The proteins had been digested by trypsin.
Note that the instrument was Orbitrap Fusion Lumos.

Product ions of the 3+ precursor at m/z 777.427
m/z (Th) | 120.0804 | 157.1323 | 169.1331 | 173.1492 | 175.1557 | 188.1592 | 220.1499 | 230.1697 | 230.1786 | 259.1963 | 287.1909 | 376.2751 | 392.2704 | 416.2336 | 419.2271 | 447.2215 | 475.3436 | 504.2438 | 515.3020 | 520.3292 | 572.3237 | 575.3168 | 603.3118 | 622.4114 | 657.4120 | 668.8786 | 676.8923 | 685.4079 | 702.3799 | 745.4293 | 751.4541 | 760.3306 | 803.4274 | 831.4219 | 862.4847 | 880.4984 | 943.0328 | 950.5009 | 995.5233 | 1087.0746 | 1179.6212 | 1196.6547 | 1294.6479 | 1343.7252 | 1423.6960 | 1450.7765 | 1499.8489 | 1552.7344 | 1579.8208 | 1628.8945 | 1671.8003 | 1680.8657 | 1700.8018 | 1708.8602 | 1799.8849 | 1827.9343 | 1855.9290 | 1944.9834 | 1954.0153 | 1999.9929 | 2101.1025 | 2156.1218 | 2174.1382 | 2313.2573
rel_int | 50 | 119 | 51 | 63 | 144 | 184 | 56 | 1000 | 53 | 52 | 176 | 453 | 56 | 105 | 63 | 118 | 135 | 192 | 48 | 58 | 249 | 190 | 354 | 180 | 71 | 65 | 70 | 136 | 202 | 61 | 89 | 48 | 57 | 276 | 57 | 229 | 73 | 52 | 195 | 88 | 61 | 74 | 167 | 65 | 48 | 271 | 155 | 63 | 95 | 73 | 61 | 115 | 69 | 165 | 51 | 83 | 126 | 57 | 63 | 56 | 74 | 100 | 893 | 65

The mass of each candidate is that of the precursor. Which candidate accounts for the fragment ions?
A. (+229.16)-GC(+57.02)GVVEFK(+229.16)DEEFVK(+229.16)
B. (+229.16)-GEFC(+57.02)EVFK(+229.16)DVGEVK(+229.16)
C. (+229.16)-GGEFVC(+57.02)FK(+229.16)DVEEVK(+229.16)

The answer is (+229.16)-GC(+57.02)GVVEFK(+229.16)DEEFVK(+229.16), option A.

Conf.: 99%
Assigned peaks:
- y1, 376.28
- y2, 475.34
- y3, 622.41
- y4, 751.45
- y5, 880.50
- y6, 995.52
- y7^2, 676.89
- y8, 1499.85
- y9, 1628.89
- b1, 287.19
- b2, 447.22
- b3, 504.24
- b4, 603.31
- b5, 702.38
- b6, 831.42
- b9, 1450.78
- b10, 1579.82
- b11, 1708.86
- b12, 1855.93
- y5-H2O, 862.48
- a1, 259.20
- a2, 419.23
- a4, 575.32
- a6, 803.43
- a11, 1680.87
- a12, 1827.93
- imm. F, 120.08
- cleaved tag, 230.17